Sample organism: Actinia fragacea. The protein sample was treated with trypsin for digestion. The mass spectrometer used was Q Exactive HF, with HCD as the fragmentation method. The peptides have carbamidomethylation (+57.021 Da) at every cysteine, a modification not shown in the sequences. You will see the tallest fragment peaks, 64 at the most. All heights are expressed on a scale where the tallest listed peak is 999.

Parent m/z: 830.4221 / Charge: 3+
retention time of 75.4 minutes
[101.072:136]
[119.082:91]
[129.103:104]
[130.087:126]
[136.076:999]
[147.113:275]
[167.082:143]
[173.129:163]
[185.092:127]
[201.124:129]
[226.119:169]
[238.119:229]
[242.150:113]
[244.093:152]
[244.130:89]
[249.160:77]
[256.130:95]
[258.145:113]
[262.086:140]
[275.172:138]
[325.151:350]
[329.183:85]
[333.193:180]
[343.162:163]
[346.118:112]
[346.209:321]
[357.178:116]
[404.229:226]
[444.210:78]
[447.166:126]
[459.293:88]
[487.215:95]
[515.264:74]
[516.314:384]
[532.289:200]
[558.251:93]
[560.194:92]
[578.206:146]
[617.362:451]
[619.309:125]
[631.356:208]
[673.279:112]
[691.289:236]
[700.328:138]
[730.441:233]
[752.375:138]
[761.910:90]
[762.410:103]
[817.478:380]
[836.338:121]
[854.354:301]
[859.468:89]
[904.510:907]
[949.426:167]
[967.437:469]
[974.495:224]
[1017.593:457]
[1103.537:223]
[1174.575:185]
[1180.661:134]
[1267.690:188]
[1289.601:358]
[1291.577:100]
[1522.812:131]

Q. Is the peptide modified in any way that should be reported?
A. No.

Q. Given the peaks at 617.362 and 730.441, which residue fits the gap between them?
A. The separation is 113.079, consistent with leucine or isoleucine (L/I) at residue mass 113.084.

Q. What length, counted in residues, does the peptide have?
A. It contains 23 residues.

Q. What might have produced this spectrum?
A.
#1 TCGQMIYLPSASYLSSLTGLAQK (prob. 0.99)

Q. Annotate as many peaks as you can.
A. 147.113: y1, 275.172: y2, 346.209: y3, 459.293: y4, 516.314: y5, 617.362: y6, 730.441: y7, 817.478: y8, 904.510: y9, 1017.593: y10, 1180.661: y11, 1267.690: y12, 1522.812: y15, 761.910: y15^2+, 262.086: b2, 447.166: b4, 578.206: b5, 691.289: b6, 854.354: b7, 967.437: b8, 129.103: y1-18, 130.087: y1-17, 258.145: y2-17, 329.183: y3-17, 560.194: b5-18, 673.279: b6-18, 836.338: b7-18, 949.426: b8-18, 1291.577: b12-18, 167.082: internal PS-18, 173.129: internal LS-28, 185.092: internal PS, 201.124: internal LS, 238.119: internal PSA-18, 242.150: internal GLA, 256.130: internal PSA, 343.162: internal PSAS, 346.118: internal CGQ, 619.309: internal PSASYL, 101.072: Q immonium, 136.076: Y immonium, 762.410: y15^2+ isotope